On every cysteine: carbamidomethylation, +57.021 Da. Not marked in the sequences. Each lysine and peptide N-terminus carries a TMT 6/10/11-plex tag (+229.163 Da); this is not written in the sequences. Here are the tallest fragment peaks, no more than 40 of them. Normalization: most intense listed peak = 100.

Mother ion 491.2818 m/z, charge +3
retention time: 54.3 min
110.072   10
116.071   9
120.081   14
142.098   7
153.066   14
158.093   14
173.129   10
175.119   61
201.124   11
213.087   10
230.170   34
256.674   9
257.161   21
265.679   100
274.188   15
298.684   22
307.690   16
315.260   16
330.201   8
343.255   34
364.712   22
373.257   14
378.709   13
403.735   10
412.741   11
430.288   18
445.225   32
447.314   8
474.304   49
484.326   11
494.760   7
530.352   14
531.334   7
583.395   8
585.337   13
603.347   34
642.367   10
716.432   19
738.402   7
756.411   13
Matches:
1) CREVDVPLVR (confidence 90%)
Modified residues: only the fixed ones | Formula: C60[13C]4H111N18[15N]O18S | Precursor mass error: +3.8 ppm | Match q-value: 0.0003 | Organism: Drosophila melanogaster | Order taken from the database: C1-D5, P7-L8
Fragment assignments: y(1)-NH3+ (158.093); y(1)+ (175.119); intact tag (230.170); y(2)-NH3+ (257.161); y(2)+ (274.188); b(4)-H2O++ (378.709); b(5)++ (445.225); y(4)+ (484.326); b(6)++ (494.760); y(5)+ (583.395); b(4)-H2O+ (756.411)

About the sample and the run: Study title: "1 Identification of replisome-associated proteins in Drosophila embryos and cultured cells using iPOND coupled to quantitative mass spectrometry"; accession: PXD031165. Derived from Drosophila melanogaster. Experimental condition: extract: iPOND streptavidin pull-down of EdU-labelled nascent chromatin; multiplexed conditions: EdU pulse and thymidine chase replicates. enzyme=trypsin. Fragmentation technique: HCD.